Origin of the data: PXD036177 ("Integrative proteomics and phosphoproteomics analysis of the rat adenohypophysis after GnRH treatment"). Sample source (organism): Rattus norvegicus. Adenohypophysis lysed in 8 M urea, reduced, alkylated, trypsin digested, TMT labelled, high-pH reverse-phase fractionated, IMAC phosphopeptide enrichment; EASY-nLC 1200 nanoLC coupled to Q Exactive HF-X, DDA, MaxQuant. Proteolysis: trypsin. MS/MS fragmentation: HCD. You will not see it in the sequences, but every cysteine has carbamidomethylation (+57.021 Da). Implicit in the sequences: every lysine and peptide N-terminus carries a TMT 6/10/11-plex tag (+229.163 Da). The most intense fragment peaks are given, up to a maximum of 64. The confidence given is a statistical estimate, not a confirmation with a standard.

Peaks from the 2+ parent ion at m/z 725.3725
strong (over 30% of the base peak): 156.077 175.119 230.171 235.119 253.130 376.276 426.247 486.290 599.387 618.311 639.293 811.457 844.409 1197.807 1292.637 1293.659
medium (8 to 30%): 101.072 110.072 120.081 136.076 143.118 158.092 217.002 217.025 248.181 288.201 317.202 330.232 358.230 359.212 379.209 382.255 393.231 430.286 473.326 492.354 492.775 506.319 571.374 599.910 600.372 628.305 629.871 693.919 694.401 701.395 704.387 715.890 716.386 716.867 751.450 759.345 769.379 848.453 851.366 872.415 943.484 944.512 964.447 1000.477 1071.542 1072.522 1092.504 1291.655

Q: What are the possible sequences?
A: QQLPDMEFGR
Reliability: very strong

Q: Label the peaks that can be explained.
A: Imm-Q = 101.072 | Imm-F = 120.081 | y1-NH3 = 158.092 | y1 = 175.119 | intact tag = 230.171 | a1 = 330.232 | b1 = 358.230 | y3 = 379.209 | b2 = 486.290 | a3 = 571.374 | y5 = 639.293 | precursor-NH3++ = 716.867 | b5 = 811.457 | y7 = 851.366 | y8 = 964.447 | b7 = 1071.542 | y9 = 1092.504

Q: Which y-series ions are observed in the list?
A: y1, y3, y5, y7, y8 and y9.

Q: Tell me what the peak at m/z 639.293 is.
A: For m/z 639.293, the assignment is y5: the last 5 residues (MEFGR), charge 1+.

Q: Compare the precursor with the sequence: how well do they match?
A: theoretical_mz=725.3715; error=+1.3 ppm.